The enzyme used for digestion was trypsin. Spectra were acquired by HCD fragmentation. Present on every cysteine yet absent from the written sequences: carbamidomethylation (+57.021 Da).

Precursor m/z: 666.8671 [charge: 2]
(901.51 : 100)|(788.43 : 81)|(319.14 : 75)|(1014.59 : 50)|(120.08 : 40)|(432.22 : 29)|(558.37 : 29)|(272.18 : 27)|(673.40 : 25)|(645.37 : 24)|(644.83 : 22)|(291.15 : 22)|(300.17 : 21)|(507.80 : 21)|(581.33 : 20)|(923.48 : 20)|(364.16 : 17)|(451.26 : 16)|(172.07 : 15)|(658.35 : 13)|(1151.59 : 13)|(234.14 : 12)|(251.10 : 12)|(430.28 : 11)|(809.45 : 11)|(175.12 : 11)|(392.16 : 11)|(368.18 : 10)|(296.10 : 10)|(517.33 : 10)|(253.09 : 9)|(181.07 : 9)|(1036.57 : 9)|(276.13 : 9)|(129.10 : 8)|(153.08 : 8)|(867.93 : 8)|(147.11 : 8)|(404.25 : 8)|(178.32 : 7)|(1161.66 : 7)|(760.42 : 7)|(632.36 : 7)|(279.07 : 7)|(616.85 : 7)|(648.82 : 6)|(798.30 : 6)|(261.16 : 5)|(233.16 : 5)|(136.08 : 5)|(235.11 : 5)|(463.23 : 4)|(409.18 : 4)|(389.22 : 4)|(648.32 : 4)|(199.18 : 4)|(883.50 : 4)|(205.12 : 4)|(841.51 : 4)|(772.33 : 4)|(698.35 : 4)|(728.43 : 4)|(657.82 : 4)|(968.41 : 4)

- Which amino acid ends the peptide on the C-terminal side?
  Arginine, i.e. R.

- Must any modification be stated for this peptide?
  Yes, namely carbamylation on the N-terminus.

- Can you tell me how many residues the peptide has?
  It has 12 residues.

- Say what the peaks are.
  901.51 (y8), 788.43 (y7), 319.14 (b3), 1014.59 (y9), 120.08 (F immonium), 432.22 (b4), 558.37 (y5), 673.40 (y6), 291.15 (a3), 507.80 (y9^2), 581.33 (y10^2), 451.26 (y8^2), 172.07 (b2), 658.35 (prec-NH3^2), 430.28 (y4), 175.12 (y1), 1161.66 (y10), 616.85 (y11^2), 261.16 (FL internal), 233.16 (FL-CO internal), 883.50 (y8-H2O)

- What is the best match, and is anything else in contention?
  1. [Carbamyl]-GAFLIDDKGVVR | 85%
2. another sequence or form | 15%

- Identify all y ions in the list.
  y1, y4, y5, y6, y7, y8, y9, y10 and y11.

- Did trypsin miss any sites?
  Total missed: 1 (after K8).